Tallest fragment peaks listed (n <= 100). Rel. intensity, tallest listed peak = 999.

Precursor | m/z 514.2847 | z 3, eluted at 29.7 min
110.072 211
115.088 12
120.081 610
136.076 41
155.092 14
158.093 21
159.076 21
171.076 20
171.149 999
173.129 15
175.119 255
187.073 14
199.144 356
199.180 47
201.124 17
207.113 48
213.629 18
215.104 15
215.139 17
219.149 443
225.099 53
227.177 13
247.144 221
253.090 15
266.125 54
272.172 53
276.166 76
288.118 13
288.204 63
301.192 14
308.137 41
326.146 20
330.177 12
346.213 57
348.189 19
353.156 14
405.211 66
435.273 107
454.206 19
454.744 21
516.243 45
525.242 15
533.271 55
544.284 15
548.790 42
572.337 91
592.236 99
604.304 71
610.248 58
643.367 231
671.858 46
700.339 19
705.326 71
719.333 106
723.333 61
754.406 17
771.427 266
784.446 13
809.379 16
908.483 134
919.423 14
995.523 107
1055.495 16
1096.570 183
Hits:
  VVFVTSHQAHFIR (0.99)
PTMs: none; Theoretical neutral mass: 1539.8310 Da; Precursor mass error: +0.8 ppm; Bonds covered: 11 of 12; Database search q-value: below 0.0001; Neutral mass: 1539.832 Da; Residues the ladder does not order: none
Labelled peaks: 175.119 y_1 +R; 288.204 y_2 +I; 435.273 y_3 +F; 572.337 y_4 +H; 643.367 y_5 +A; 771.427 y_6 +Q; 908.483 y_7 +H; 454.744 y_7 2+; 995.523 y_8 +S; 1096.570 y_9 +T; 548.790 y_9 2+; 671.858 y_11 2+ +FV; 199.144 b_2 +VV; 346.213 b_3 +F; 158.093 y_1-NH3; 754.406 y_6-NH3; 171.149 a_2; 173.129 internal-VT-CO; 201.124 internal-VT; 219.149 internal-VF-CO; 225.099 internal-SH; 247.144 internal-VF; 266.125 internal-HQ; 308.137 internal-TSH-H2O; 326.146 internal-TSH; 353.156 internal-SHQ; 454.206 internal-TSHQ; 110.072 H immonium; 120.081 F immonium

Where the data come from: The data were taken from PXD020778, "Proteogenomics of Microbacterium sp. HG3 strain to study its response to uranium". Sample organism: Microbacterium sp. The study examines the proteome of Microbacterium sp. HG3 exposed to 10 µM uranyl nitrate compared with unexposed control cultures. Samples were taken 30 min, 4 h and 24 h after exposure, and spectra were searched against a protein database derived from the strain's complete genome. Sample details: strain: HG3. Protein cleavage by trypsin. Instrument: Q Exactive HF.